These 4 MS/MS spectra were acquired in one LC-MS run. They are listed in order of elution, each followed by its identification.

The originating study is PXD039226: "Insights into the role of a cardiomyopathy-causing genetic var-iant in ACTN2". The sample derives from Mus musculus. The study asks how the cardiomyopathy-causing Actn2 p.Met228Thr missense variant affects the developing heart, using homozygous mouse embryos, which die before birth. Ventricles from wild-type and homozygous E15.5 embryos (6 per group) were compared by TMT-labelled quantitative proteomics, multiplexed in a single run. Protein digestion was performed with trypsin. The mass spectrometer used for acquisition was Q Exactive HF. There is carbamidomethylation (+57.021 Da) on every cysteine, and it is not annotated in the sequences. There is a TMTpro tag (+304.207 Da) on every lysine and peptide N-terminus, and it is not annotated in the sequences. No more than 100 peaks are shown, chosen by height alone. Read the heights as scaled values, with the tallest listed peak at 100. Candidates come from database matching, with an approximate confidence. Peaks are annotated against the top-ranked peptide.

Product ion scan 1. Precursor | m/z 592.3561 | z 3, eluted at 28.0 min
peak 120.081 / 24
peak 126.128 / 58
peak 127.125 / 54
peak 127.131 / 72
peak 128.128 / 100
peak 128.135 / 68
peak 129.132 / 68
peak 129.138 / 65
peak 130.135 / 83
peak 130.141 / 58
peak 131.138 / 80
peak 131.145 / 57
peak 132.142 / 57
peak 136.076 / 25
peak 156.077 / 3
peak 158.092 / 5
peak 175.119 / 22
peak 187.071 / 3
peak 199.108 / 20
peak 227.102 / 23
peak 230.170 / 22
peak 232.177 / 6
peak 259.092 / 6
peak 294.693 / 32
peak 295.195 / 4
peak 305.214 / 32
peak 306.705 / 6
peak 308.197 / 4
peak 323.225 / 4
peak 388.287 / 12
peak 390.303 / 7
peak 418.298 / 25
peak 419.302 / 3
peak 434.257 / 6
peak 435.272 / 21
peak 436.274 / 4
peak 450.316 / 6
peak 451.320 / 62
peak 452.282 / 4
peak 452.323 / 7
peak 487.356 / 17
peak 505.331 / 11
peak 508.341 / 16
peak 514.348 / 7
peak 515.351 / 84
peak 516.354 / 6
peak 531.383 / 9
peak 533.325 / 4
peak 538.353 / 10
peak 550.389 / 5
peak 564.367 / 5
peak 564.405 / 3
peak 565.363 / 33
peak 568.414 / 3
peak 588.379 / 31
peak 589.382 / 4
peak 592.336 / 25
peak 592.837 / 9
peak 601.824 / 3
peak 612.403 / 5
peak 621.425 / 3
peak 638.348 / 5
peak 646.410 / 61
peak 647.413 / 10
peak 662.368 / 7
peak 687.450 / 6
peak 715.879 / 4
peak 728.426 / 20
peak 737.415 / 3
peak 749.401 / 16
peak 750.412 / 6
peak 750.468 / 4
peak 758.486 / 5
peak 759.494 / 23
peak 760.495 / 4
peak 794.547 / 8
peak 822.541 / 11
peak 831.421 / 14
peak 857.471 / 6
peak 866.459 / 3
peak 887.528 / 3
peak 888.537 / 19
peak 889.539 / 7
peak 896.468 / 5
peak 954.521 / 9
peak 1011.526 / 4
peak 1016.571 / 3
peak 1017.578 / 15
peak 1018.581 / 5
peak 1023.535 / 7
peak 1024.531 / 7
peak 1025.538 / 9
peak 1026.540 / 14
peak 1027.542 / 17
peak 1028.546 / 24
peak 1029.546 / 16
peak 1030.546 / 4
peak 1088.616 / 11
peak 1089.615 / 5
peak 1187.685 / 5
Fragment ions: 175.119 (y1 +R) | 418.298 (b1 +I) | 646.410 (b3 +EV) | 759.494 (b4 +L) | 888.537 (b5 +E) | 1017.578 (b6 +E) | 158.092 (y1-NH3) | 390.303 (a1) | 887.528 (parent++) | 305.214 (intact tag) | 126.128 (reporter ion) | 127.125 (reporter ion) | 127.131 (reporter ion) | 128.128 (reporter ion) | 128.135 (reporter ion) | 129.132 (reporter ion) | 129.138 (reporter ion) | 130.135 (reporter ion) | 130.141 (reporter ion) | 131.138 (reporter ion) | 131.145 (reporter ion) | 132.142 (reporter ion) | 419.302 (b1 iso1) | 647.413 (b3 iso1) | 760.495 (b4 iso1) | 889.539 (b5 iso1) | 1018.581 (b6 iso1)
Assignment: IEVLEEELRLAR picked at isotope +1 (prob. 90%)

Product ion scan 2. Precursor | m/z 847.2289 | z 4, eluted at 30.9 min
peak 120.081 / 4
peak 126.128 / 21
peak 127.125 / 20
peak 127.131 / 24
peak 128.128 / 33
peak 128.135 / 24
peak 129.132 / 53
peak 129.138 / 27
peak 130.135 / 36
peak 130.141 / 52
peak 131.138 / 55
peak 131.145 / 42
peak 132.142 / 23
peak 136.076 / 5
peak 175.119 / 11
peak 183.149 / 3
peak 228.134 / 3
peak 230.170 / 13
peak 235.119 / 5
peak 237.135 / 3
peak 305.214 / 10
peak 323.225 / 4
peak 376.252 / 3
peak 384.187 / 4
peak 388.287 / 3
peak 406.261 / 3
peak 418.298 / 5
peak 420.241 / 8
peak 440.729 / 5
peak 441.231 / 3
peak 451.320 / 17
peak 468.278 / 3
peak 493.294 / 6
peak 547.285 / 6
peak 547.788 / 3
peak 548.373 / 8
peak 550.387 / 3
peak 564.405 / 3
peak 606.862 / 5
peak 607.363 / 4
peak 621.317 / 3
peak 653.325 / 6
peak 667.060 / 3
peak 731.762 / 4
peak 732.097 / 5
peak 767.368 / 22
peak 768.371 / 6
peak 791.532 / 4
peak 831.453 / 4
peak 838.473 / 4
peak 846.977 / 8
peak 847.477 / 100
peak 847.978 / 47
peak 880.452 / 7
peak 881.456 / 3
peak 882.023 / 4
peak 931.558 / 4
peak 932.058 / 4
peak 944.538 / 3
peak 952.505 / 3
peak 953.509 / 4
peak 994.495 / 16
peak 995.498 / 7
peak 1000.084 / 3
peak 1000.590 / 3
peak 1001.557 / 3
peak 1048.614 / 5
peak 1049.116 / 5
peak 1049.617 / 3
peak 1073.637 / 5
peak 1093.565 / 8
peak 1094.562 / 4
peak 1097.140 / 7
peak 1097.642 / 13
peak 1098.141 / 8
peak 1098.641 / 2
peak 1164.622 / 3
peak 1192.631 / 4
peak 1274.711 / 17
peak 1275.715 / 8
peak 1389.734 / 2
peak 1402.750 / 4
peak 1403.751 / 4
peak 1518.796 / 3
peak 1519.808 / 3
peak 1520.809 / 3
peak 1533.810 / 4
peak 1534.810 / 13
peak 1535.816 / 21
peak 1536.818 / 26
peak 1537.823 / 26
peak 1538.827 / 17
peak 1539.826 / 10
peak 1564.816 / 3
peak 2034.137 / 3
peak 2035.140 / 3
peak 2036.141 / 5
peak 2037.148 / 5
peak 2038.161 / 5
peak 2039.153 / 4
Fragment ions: 451.320 (y1 +K) | 550.387 (y2 +V) | 791.532 (y4 +LQ) | 882.023 (y12++) | 931.558 (y13++ +V) | 1000.084 (y14++ +H) | 667.060 (y14+++) | 1048.614 (y15++ +P) | 1097.140 (y16++ +P) | 731.762 (y16+++) | 406.261 (b1 +T) | 493.294 (b2 +S) | 653.325 (b3 +C) | 767.368 (b4 +N) | 880.452 (b5 +L) | 994.495 (b6 +N) | 1093.565 (b7 +V) | 1192.631 (b8 +V) | 846.977 (parent++++) | 120.081 (immonium F) | 305.214 (intact tag) | 126.128 (reporter ion) | 127.125 (reporter ion) | 127.131 (reporter ion) | 128.128 (reporter ion) | 128.135 (reporter ion) | 129.132 (reporter ion) | 129.138 (reporter ion) | 130.135 (reporter ion) | 130.141 (reporter ion) | 131.138 (reporter ion) | 131.145 (reporter ion) | 132.142 (reporter ion) | 732.097 (y16+++ iso1) | 768.371 (b4 iso1) | 881.456 (b5 iso1) | 932.058 (y13++ iso1) | 995.498 (b6 iso1) | 1000.590 (y14++ iso1) | 1049.116 (y15++ iso1) | 1049.617 (y15++ iso2) | 1094.562 (b7 iso1) | 1097.642 (y16++ iso1) | 1098.141 (y16++ iso2) | 1098.641 (y16++ iso3)
Assignment: TSCNLNVVPPHVEFLRPLTDLQVK picked at isotope +1 (prob. 99%)

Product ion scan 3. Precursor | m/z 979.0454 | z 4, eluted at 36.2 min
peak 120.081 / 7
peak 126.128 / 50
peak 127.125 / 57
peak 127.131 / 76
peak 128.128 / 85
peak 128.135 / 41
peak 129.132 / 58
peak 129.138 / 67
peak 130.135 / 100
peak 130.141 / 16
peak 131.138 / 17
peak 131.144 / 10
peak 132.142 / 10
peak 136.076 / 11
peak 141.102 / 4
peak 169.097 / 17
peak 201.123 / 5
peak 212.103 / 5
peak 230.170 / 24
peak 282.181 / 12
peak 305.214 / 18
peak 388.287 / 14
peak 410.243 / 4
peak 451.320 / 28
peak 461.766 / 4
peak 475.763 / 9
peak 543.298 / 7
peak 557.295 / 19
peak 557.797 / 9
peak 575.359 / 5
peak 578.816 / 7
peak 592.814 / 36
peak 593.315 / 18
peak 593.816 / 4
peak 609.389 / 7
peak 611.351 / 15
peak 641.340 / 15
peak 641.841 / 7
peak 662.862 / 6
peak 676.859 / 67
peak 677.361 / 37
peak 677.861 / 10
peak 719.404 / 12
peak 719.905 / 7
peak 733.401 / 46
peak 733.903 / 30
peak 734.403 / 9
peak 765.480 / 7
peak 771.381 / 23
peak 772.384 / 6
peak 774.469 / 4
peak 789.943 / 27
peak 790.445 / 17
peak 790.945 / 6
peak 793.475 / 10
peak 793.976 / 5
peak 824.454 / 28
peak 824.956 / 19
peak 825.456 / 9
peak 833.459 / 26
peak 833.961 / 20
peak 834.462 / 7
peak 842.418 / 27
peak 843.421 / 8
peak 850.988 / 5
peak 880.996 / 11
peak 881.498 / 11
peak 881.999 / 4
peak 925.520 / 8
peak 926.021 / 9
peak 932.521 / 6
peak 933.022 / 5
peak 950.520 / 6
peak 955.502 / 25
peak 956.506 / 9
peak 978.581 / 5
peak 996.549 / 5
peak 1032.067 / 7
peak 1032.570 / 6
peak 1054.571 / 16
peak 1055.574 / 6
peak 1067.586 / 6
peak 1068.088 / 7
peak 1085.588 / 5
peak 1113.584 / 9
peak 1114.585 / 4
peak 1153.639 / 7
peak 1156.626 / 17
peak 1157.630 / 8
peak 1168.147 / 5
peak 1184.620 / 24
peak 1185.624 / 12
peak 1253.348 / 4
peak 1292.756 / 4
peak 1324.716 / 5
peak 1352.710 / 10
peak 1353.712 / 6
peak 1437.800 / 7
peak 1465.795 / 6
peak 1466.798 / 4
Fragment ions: 451.320 (y1 +K) | 611.351 (y2 +C) | 771.381 (y3 +C) | 842.418 (y4 +A) | 955.502 (y5 +L) | 1054.571 (y6 +V) | 1153.639 (y7 +V) | 793.475 (y8++ +K) | 850.988 (y9++ +D) | 932.521 (y10++ +Y) | 996.549 (y11++ +Q) | 1032.067 (y12++ +A) | 1067.586 (y13++ +A) | 575.359 (b2 +RN) | 410.243 (b4++ +PF) | 950.520 (b5 +M) | 475.763 (b5++) | 1113.584 (b6 +Y) | 557.295 (b6++) | 1184.620 (b7 +A) | 592.814 (b7++) | 641.340 (b8++ +P) | 1352.710 (b9 +A) | 676.859 (b9++) | 1465.795 (b10 +I) | 733.401 (b10++) | 789.943 (b11++ +L) | 833.459 (b12++ +S) | 925.520 (b14++ +LA) | 824.454 (b12-H2O++) | 880.996 (b13-H2O++) | 1085.588 (a6) | 1156.626 (a7) | 1324.716 (a9) | 1437.800 (a10) | 141.102 (int(AP-CO)) | 169.097 (int(AP)) | 201.123 (int(LS)) | 212.103 (int(NP)) | 282.181 (int(PAI)) | 120.081 (immonium F) | 136.076 (immonium Y) | 305.214 (intact tag) | 126.128 (reporter ion) | 127.125 (reporter ion) | 127.131 (reporter ion) | 128.128 (reporter ion) | 128.135 (reporter ion) | 129.132 (reporter ion) | 129.138 (reporter ion) | 130.135 (reporter ion) | 130.141 (reporter ion) | 131.138 (reporter ion) | 131.144 (reporter ion) | 132.142 (reporter ion) | 557.797 (b6++ iso1) | 593.315 (b7++ iso1) | 593.816 (b7++ iso2) | 641.841 (b8++ iso1) | 677.361 (b9++ iso1) | 677.861 (b9++ iso2) | 733.903 (b10++ iso1) | 734.403 (b10++ iso2) | 772.384 (y3 iso1) | 790.445 (b11++ iso1) | 790.945 (b11++ iso2) | 793.976 (y8++ iso1) | 824.956 (b12-H2O++ iso1) | 825.456 (b12-H2O++ iso2) | 833.961 (b12++ iso1) | 834.462 (b12++ iso2) | 843.421 (y4 iso1) | 881.498 (b13-H2O++ iso1) | 881.999 (b13-H2O++ iso2) | 926.021 (b14++ iso1) | 933.022 (y10++ iso1) | 956.506 (y5 iso1) | 1032.570 (y12++ iso1) | 1055.574 (y6 iso1) | 1068.088 (y13++ iso1) | 1114.585 (b6 iso1) | 1157.630 (a7 iso1) | 1185.624 (b7 iso1) | 1353.712 (b9 iso1) | 1466.798 (b10 iso1)
Assignment: RNPFMYAPAILSLAAQYDKVVLACCK picked at isotope +1 (prob. 99%)

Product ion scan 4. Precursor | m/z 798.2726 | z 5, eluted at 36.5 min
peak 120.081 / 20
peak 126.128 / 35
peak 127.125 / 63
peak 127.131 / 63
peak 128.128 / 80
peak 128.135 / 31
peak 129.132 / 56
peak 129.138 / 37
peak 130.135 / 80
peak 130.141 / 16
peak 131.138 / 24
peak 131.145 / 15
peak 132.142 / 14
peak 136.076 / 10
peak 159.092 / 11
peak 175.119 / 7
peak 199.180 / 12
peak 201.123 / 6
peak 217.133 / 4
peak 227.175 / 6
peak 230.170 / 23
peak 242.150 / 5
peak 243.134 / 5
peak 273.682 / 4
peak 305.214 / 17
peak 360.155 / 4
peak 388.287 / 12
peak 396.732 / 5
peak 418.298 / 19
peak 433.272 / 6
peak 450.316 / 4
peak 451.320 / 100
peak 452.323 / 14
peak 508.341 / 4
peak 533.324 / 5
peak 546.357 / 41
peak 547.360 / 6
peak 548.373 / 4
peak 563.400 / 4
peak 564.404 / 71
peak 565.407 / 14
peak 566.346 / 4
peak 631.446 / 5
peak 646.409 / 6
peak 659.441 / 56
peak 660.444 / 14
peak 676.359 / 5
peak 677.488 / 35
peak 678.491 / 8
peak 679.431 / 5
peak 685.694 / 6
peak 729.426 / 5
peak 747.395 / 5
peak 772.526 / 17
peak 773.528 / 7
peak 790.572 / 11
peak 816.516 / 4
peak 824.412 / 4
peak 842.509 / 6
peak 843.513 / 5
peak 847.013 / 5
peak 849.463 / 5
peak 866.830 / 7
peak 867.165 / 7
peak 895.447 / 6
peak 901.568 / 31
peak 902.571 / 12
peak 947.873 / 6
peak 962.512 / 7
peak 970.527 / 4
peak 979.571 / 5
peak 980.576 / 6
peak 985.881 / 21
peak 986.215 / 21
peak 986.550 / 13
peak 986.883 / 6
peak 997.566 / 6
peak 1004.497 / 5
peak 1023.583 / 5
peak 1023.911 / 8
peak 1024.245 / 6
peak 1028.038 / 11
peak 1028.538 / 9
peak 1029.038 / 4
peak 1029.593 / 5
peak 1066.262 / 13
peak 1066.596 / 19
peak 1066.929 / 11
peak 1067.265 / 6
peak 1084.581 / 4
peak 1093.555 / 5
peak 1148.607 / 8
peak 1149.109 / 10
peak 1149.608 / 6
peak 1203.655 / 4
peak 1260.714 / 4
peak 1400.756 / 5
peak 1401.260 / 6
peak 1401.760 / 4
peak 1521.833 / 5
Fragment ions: 451.320 (y1 +K) | 564.404 (y2 +I) | 677.488 (y3 +L) | 790.572 (y4 +I) | 418.298 (b1 +L) | 546.357 (b2 +Q) | 659.441 (b3 +L) | 772.526 (b4 +L) | 901.568 (b5 +E) | 1260.714 (b8 +PFD) | 847.013 (b9++ +K) | 997.566 (b11++ +WD) | 866.830 (b14+++ +GKD) | 985.881 (b17+++ +LED) | 1023.583 (b18+++ +L) | 1066.262 (b19+++ +Q) | 631.446 (a3) | 199.180 (int(LL-CO)) | 227.175 (int(LL)) | 242.150 (int(QL)) | 243.134 (int(LE)) | 360.155 (int(PFD)) | 120.081 (immonium F) | 159.092 (immonium W) | 305.214 (intact tag) | 126.128 (reporter ion) | 127.125 (reporter ion) | 127.131 (reporter ion) | 128.128 (reporter ion) | 128.135 (reporter ion) | 129.132 (reporter ion) | 129.138 (reporter ion) | 130.135 (reporter ion) | 130.141 (reporter ion) | 131.138 (reporter ion) | 131.145 (reporter ion) | 132.142 (reporter ion) | 452.323 (y1 iso1) | 547.360 (b2 iso1) | 565.407 (y2 iso1) | 660.444 (b3 iso1) | 678.491 (y3 iso1) | 773.528 (b4 iso1) | 867.165 (b14+++ iso1) | 902.571 (b5 iso1) | 986.215 (b17+++ iso1) | 986.550 (b17+++ iso2) | 986.883 (b17+++ iso3) | 1023.911 (b18+++ iso1) | 1024.245 (b18+++ iso2) | 1066.596 (b19+++ iso1) | 1066.929 (b19+++ iso2) | 1067.265 (b19+++ iso3)
Assignment: LQLLEPFDKWDGKDLEDLQILIK picked at isotope +1 (prob. 98%)